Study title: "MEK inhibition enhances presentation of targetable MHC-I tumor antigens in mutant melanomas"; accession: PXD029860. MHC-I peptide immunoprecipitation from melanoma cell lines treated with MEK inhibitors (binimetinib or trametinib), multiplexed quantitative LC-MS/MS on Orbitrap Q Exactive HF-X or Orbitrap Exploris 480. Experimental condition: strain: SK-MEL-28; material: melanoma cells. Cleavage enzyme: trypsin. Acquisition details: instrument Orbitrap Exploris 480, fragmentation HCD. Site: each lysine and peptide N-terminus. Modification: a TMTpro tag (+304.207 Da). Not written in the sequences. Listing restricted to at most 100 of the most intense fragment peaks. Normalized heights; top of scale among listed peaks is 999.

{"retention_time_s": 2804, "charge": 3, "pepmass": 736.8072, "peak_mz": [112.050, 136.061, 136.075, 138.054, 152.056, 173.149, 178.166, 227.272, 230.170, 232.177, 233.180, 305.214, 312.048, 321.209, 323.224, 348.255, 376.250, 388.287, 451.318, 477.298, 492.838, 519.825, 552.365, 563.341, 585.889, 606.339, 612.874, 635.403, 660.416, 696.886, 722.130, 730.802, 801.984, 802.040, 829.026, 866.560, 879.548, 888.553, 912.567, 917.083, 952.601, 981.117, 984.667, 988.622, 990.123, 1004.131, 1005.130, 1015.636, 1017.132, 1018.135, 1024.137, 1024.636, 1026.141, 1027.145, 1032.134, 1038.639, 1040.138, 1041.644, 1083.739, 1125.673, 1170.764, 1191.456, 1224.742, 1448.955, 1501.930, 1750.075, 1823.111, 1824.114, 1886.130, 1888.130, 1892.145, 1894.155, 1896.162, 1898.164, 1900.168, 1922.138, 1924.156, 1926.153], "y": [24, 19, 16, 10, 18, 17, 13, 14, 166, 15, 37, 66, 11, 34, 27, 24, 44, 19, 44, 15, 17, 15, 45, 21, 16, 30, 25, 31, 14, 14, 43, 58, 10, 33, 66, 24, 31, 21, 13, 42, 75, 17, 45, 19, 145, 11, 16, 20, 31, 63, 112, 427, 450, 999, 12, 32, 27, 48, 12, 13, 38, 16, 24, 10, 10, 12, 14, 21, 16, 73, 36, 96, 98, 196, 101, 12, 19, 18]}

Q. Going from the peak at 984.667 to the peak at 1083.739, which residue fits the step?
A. The gap is 99.072, which matches valine (V), residue mass 99.068.

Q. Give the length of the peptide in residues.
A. The peptide is 9 residues long.

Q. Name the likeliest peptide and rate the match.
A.
1. ATEKSVKTK - near certain

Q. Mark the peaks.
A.
ion	m/z
whole tag	305.214
a1	348.255
b1	376.250
y1	451.318
b2	477.298
y3++	492.838
b4++	519.825
y2	552.365
b5++	563.341
y5++	585.889
b3	606.339
b6++	612.874
precursor-H2O+++	730.802
y6++	802.040
b7++	829.026
y7++	866.560
b8++	879.548
y8++	917.083
y3	984.667
b4	1038.639
y4	1083.739
b5	1125.673
y5	1170.764
b6	1224.742

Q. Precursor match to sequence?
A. Error in ppm: +0.1 (calculated m/z 736.8071).